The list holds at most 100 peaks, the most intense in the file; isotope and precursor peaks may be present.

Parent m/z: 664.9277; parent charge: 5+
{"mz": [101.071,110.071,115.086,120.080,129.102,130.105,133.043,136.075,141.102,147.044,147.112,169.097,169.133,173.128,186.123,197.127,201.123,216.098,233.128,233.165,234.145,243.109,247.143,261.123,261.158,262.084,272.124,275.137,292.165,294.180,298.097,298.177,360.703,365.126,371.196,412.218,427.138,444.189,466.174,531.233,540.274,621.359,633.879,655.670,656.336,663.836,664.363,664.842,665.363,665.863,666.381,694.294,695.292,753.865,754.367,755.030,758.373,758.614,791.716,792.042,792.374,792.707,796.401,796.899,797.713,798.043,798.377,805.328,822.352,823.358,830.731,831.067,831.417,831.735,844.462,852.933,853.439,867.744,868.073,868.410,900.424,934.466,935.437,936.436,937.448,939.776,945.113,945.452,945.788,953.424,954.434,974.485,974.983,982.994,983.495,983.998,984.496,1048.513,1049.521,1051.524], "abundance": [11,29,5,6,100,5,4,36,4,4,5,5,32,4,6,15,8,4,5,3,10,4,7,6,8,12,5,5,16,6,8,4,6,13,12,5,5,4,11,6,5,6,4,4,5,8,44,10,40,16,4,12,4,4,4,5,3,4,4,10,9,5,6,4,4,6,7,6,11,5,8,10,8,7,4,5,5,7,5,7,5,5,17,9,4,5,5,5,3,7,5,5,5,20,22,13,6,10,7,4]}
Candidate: YKPVTNQVEC[Carbamidomethyl]HPYLTQEKLIQYC[Carbamidomethyl]HSKG [99%]
Molecular formula: C147H226N40O44S2
Theoretical neutral mass: 3319.6118 Da
Precursor mass error: -2.9 ppm
Cleavages seen: 9 of 26
Measured neutral mass: 3319.602 Da
Order not fixed by the main ion series: Y1-K2, P3-V4, T5-Q7, E9-C10, T15-G27
Assignments: imm. Y = 136.075, imm. H = 110.071, y16^2+ 13C = 983.495, y16^2+ = 982.994, b2 = 292.165, y16^2+ 13C2 = 983.998, imm. Q = 101.071, y20^3+ 13C = 831.067, y20^3+ = 830.731, y19^3+ 13C2 = 798.377, y2-18 = 186.123, y19^3+ 13C = 798.043, y16^2+ 13C3 = 984.496, y13^2+ = 796.401, y16-17^2+ = 974.485, b2-17 = 275.137, y15^2+ = 934.466, internal PVTN = 412.218, internal EC[Carbamidomethyl]H = 427.138, y14^2+ 13C = 853.439, y23^3+ = 945.113, y14^2+ = 852.933, y23^3+ 13C = 945.452, y16-17^2+ 13C = 974.983, internal PVTNQ = 540.274, y19^3+ = 797.713, y13^2+ 13C = 796.899, imm. C(cam) = 133.043, internal PVT = 298.177, y17^2+ = 1051.524, y16^3+ = 655.670, y23^3+ 13C2 = 945.788

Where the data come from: Biological source: Homo sapiens. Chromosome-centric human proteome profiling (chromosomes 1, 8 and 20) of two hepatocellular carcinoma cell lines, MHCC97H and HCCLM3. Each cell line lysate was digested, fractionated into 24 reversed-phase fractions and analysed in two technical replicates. Sample details: run type: fraction series; strain: MHCC97H; material: cells; health: hepatocellular carcinoma; method: Q Exactive, data-dependent LC-MS/MS. Fragmentation was done with HCD.